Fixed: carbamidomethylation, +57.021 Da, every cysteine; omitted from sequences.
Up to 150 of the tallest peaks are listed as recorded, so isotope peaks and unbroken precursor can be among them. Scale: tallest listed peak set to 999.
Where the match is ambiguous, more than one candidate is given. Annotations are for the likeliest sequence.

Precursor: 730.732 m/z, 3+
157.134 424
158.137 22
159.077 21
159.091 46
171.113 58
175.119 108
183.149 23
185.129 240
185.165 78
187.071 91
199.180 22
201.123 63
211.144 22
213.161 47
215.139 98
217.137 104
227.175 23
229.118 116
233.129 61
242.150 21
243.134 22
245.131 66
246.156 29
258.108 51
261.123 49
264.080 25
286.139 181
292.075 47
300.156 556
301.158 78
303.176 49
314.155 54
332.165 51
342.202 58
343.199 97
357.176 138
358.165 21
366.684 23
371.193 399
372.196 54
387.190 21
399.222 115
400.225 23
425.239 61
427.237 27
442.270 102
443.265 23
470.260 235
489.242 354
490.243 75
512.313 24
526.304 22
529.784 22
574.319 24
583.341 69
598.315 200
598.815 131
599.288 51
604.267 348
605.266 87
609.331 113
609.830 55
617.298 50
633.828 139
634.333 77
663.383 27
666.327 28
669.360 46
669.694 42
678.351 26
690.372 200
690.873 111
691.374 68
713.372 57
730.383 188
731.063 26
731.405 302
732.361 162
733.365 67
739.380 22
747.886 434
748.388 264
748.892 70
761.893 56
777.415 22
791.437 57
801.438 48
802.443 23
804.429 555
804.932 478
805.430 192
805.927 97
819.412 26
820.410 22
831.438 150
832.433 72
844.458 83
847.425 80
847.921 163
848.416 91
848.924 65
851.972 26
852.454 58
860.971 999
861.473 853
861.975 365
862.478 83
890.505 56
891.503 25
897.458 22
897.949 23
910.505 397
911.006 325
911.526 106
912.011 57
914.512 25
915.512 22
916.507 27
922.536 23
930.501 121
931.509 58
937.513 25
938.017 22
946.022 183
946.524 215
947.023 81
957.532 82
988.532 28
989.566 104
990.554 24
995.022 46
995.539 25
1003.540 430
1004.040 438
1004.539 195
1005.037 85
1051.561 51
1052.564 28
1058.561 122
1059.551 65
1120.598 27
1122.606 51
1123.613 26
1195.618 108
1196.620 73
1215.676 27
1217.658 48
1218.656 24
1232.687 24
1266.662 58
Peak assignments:
175.119,y1 +R
246.156,y2 +A
303.176,y3 +G
489.242,y5 +GE
604.267,y6 +D
732.361,y7 +K
366.684,y7++
831.438,y8 +V
930.501,y9 +V
1058.561,y10 +Q
529.784,y10++
1195.618,y11 +H
598.315,y11++
1266.662,y12 +A
633.828,y12++
690.372,y13++ +L
747.886,y14++ +D
804.429,y15++ +L
860.971,y16++ +L
910.505,y17++ +V
946.022,y18++ +A
1003.540,y19++ +D
669.360,y19+++
185.129,b2 +AL
300.156,b3 +D
371.193,b4 +A
470.260,b5 +V
583.341,b6 +L
739.380,y14-NH3++
851.972,y16-H2O++
852.454,y16-NH3++
937.513,y18-NH3++
995.022,y19-NH3++
1051.561,y20-NH3++
157.134,a2
343.199,a4
159.077,internal DA-CO
171.113,internal AV
185.165,internal VL-CO
187.071,internal DA
199.180,internal LL-CO
201.123,internal LD-CO
213.161,internal VL
227.175,internal LL
229.118,internal LD
258.108,internal EGA
286.139,internal DAV
342.202,internal LLD
399.222,internal LDAV
158.137,a2 isotope
301.158,b3 isotope
372.196,b4 isotope
400.225,internal LDAV isotope
490.243,y5 isotope
598.815,y11++ isotope
605.266,y6 isotope
634.333,y12++ isotope
669.694,y19+++ isotope
690.873,y13++ isotope
691.374,y13++ 2nd isotope
733.365,y7 isotope
748.388,y14++ isotope
748.892,y14++ 2nd isotope
804.932,y15++ isotope
805.430,y15++ 2nd isotope
805.927,y15++ 3rd isotope
861.473,y16++ isotope
861.975,y16++ 2nd isotope
862.478,y16++ 3rd isotope
911.006,y17++ isotope
931.509,y9 isotope
938.017,y18-NH3++ isotope
946.524,y18++ isotope
947.023,y18++ 2nd isotope
1004.040,y19++ isotope
1004.539,y19++ 2nd isotope
1005.037,y19++ 3rd isotope
1196.620,y11 isotope
Best candidate: ALDAVLLDLAHQVVKDGEGAR
Match probability: 99%
Mods: none; Elemental formula: C95H160N28O31; Explained intensity: 77%; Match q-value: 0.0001; Protein: Arginine biosynthesis bifunctional protein ArgJ (argJ, A0ABX6EEW3); Residues: 270-290; Measured neutral mass: 2189.174 Da

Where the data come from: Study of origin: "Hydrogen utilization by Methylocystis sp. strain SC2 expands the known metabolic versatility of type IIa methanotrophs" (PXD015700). The sample material stems from Methylocystis hydrogenophila. Cell pellets lysed by sonication in 2% sodium deoxycholate with TCEP at 95 °C, alkylated with iodoacetamide, digested with LysC and trypsin, SDC removed with TFA, C18 desalted; label-free LC-MS/MS on Q Exactive. Sample conditions: strain: SC2; material: cells. enzyme=trypsin. Note that the instrument was Q Exactive.